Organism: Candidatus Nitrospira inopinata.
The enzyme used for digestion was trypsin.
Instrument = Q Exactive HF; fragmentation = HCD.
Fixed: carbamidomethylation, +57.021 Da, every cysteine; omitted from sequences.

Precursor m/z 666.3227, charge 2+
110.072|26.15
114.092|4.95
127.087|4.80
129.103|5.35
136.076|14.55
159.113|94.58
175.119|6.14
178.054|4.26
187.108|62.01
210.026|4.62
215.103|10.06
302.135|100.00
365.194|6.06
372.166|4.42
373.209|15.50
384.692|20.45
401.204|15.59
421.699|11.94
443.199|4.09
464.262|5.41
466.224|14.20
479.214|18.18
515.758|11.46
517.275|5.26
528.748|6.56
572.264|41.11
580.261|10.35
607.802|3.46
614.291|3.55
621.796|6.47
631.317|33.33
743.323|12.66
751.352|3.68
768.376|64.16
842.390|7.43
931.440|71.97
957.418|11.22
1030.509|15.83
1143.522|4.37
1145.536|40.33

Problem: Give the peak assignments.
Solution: 517.275 y5; 631.317 y6 +N; 768.376 y7 +H; 384.692 y7^2; 931.440 y8 +Y; 466.224 y8^2; 1030.509 y9 +V; 515.758 y9^2; 1145.536 y10 +D; 187.108 b2 +SV; 302.135 b3 +D; 401.204 b4 +V; 1143.522 b10; 572.264 b10^2; 621.796 b11^2 +V; 614.291 y6-17; 751.352 y7-17; 159.113 a2; 373.209 a4; 215.103 internal VD; 443.199 internal NRGD; 110.072 Imm-H; 136.076 Imm-Y

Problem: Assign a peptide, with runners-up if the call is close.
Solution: SVDVYHNRGDVA - 99%

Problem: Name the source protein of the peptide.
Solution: Alpha/beta hydrolase (NITINOP_0059, A0A0S4KKT2), residues 281 to 292.

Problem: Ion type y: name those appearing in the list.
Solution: y5, y6, y7, y8, y9 and y10.

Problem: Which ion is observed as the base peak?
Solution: m/z 302.135 represents b3, namely the first 3 residues (SVD), charge 1+.

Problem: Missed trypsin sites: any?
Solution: Yes, 1; the enzyme did not cut after R8.